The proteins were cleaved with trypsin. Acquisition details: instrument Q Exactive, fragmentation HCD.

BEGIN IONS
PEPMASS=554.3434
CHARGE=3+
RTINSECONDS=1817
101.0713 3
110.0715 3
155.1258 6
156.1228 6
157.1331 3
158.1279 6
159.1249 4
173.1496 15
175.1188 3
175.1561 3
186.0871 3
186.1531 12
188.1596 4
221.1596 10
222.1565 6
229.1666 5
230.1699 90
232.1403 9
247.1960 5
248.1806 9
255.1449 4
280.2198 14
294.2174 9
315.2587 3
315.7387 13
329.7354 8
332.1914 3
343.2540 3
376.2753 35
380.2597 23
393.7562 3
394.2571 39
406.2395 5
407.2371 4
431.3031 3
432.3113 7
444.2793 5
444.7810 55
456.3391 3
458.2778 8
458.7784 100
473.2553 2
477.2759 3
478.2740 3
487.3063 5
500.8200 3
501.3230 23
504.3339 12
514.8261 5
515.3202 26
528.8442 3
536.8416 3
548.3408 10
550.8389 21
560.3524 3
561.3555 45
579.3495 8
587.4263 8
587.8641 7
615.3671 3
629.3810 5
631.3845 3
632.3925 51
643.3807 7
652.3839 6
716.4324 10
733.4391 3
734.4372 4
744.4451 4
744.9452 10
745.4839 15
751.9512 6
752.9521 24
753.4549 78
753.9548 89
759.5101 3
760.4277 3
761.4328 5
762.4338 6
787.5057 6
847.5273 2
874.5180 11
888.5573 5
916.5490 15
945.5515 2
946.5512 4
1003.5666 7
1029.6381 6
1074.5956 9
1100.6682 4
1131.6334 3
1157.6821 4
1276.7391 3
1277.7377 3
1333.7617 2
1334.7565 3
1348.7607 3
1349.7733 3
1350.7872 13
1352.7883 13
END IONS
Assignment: [+229.1629]-K[+229.1629]AEEIAGQK[+229.1629] [confident, 99%]
Mods: a TMT 6/10/11-plex tag on the N-terminus, a TMT 6/10/11-plex tag on K1 and a TMT 6/10/11-plex tag on K9
Molecular formula: C65[13C]12H132N15[15N]3O21
Monoisotopic mass: 1660.0128 Da
Precursor error: -2.7 ppm
Share of listed intensity explained: 46%
Measured neutral mass: 1660.008 Da
Order not fixed by the main ion series: none
Ion assignments:
- 101.0713: Q immonium
- 230.1699: intact tag
- 294.2174: b(1)^2
- 329.7354: b(2)^2
- 376.2753: y(1)
- 394.2571: b(3)^2
- 458.7784: b(4)^2
- 487.3063: y(2)-NH3
- 504.3339: y(2)
- 515.3202: b(5)^2
- 548.3408: p-H2O^3
- 550.8389: b(6)^2
- 561.3555: y(3)
- 579.3495: b(7)^2
- 587.4263: b(1)
- 615.3671: y(4)-NH3
- 632.3925: y(4)
- 643.3807: b(8)^2
- 759.5101: a(3)
- 787.5057: b(3)
- 874.5180: y(6)
- 888.5573: a(4)
- 916.5490: b(4)
- 1003.5666: y(7)
- 1029.6381: b(5)
- 1074.5956: y(8)
- 1100.6682: b(6)
- 1157.6821: b(7)